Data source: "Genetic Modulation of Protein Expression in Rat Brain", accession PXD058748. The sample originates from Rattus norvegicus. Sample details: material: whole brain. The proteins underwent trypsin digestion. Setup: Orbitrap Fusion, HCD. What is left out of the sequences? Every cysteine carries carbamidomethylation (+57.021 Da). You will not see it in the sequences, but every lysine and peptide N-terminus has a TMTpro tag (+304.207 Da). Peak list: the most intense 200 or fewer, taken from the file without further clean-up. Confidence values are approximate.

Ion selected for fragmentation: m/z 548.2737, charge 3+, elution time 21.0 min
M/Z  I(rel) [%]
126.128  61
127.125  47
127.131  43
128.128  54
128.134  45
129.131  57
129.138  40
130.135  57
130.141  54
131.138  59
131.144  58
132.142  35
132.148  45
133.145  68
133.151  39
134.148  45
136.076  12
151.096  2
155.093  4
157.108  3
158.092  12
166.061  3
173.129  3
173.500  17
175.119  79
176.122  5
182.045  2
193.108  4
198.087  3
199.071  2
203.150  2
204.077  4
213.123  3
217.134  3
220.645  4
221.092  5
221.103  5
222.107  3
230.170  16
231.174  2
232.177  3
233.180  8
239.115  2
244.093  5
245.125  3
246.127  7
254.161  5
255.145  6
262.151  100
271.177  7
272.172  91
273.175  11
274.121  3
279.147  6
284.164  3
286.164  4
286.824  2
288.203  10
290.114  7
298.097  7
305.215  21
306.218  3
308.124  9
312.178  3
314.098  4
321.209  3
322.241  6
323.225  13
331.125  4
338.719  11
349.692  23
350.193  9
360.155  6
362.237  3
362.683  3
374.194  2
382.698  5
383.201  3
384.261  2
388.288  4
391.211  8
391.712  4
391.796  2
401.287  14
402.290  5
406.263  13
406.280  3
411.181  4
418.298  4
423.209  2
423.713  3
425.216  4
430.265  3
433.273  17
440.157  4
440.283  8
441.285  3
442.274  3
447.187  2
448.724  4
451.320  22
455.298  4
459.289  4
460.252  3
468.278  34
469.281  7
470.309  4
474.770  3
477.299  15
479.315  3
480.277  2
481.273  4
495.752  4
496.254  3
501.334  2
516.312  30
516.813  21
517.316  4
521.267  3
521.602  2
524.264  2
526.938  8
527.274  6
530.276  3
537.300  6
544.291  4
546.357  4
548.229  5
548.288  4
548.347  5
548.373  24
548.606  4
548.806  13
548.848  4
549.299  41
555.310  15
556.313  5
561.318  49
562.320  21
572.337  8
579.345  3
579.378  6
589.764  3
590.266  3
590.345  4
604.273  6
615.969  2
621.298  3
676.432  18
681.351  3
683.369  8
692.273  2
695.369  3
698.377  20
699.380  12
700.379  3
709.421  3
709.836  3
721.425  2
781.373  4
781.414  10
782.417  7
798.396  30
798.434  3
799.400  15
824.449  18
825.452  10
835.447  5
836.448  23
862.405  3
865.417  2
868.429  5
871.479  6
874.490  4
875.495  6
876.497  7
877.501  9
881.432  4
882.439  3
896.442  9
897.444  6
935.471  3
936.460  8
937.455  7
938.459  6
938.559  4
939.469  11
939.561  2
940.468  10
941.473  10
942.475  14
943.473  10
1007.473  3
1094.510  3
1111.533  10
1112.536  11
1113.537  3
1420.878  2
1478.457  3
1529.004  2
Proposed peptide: YSQDM[+15.9949]HCLIR (0.99)
PTMs: oxidation on M5; Monoisotopic mass: 1641.7928 Da; Intensity explained: 57%; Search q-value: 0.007; Neutral mass: 1641.799 Da
Interpreted peaks: tag reporter = 126.13, tag reporter = 127.13, tag reporter = 127.13, tag reporter = 128.13, tag reporter = 128.13, tag reporter = 129.13, tag reporter = 129.14, tag reporter = 130.14, tag reporter = 130.14, tag reporter = 131.14, tag reporter = 131.14, tag reporter = 132.14, tag reporter = 132.15, tag reporter = 133.15, tag reporter = 133.15, tag reporter = 134.15, immonium Y = 136.08, y1-H2O+ = 157.11, y1-NH3+ = 158.09, y1+ = 175.12, y1+ iso1 = 176.12, y2-NH3+ = 271.18, y2+ = 288.20, intact tag = 305.22, intact tag iso1 = 306.22, int. SQD = 331.13, y5++ = 349.69, y5++ iso1 = 350.19, y3-NH3+ = 384.26, y6-CH4SO++ = 391.21, y6-CH4SO++ iso1 = 391.71, y3+ = 401.29, y3+ iso1 = 402.29, int. HCL = 411.18, y6++ = 423.21, a1+ = 440.28, a1+ iso1 = 441.29, b1+ = 468.28, b1+ iso1 = 469.28, int. HCLI = 524.26, parent-CH4SO+++ = 526.94, parent-CH4SO+++ iso1 = 527.27, b2-H2O+ = 537.30, y4-NH3+ = 544.29, b2+ = 555.31, b2+ iso1 = 556.31, y4+ = 561.32, y4+ iso1 = 562.32, y5-NH3+ = 681.35, b3+ = 683.37, y5+ = 698.38, y5+ iso1 = 699.38, y5+ iso2 = 700.38, b4-NH3+ = 781.37, y6-CH4SO+ = 781.41, y6-CH4SO+ iso1 = 782.42, b4+ = 798.40, b4+ iso1 = 799.40, b5-CH4SO+ = 881.43, b5-CH4SO+ iso1 = 882.44, y7-CH4SO+ = 896.44, y7-CH4SO+ iso1 = 897.44, y9-CH4SO+ = 1111.53, y9-CH4SO+ iso1 = 1112.54, y9-CH4SO+ iso2 = 1113.54